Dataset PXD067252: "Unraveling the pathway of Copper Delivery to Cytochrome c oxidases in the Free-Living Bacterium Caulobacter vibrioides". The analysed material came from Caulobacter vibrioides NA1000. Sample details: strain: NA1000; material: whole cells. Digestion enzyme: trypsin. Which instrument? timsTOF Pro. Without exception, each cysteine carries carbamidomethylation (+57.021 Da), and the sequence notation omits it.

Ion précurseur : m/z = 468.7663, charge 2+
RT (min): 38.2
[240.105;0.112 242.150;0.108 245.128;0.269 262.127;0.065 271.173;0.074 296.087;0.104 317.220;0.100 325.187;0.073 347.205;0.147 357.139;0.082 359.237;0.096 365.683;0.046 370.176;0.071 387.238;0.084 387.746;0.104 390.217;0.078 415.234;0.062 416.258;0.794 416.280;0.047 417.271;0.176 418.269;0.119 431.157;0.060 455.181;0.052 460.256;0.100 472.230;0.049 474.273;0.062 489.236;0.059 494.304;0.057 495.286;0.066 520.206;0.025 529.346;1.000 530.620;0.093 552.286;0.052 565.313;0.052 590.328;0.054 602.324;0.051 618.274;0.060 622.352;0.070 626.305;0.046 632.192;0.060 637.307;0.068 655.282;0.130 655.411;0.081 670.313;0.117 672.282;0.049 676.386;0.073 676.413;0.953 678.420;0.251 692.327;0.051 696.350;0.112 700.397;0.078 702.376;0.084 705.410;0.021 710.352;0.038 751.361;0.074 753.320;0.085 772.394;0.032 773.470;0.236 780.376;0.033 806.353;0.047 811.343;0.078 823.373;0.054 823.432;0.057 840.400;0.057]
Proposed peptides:
#1 YPFLGALR (confidence 0.99)
Formula: C46H69N11O10 | Theoretical neutral mass: 935.5229 Da | Intensity explained: 49% | Taxon: Caulobacter vibrioides | Observed mass: 935.518 Da
Marked peaks:
[240.105;0.112 [?] 242.150;0.108 [int(LGA)] 245.128;0.269 [int(PF)] 262.127;0.065 [?] 271.173;0.074 [y2-NH3] 296.087;0.104 [?] 317.220;0.100 [?] 325.187;0.073 [?] 347.205;0.147 [?] 357.139;0.082 [?] 359.237;0.096 [y3] 365.683;0.046 [?] 370.176;0.071 [?] 387.238;0.084 [y7^2+] 387.746;0.104 [?] 390.217;0.078 [?] 415.234;0.062 [int(PFLG)] 416.258;0.794 [y4] 416.280;0.047 [?] 417.271;0.176 [?] 418.269;0.119 [?] 431.157;0.060 [?] 455.181;0.052 [?] 460.256;0.100 [precursor-NH3^2+] 472.230;0.049 [?] 474.273;0.062 [?] 489.236;0.059 [?] 494.304;0.057 [?] 495.286;0.066 [?] 520.206;0.025 [?] 529.346;1.000 [y5] 530.620;0.093 [?] 552.286;0.052 [?] 565.313;0.052 [?] 590.328;0.054 [?] 602.324;0.051 [?] 618.274;0.060 [?] 622.352;0.070 [?] 626.305;0.046 [?] 632.192;0.060 [?] 637.307;0.068 [?] 655.282;0.130 [?] 655.411;0.081 [?] 670.313;0.117 [?] 672.282;0.049 [?] 676.386;0.073 [?] 676.413;0.953 [y6] 678.420;0.251 [?] 692.327;0.051 [?] 696.350;0.112 [?] 700.397;0.078 [?] 702.376;0.084 [?] 705.410;0.021 [?] 710.352;0.038 [?] 751.361;0.074 [?] 753.320;0.085 [?] 772.394;0.032 [?] 773.470;0.236 [y7] 780.376;0.033 [?] 806.353;0.047 [?] 811.343;0.078 [?] 823.373;0.054 [?] 823.432;0.057 [?] 840.400;0.057 [?]]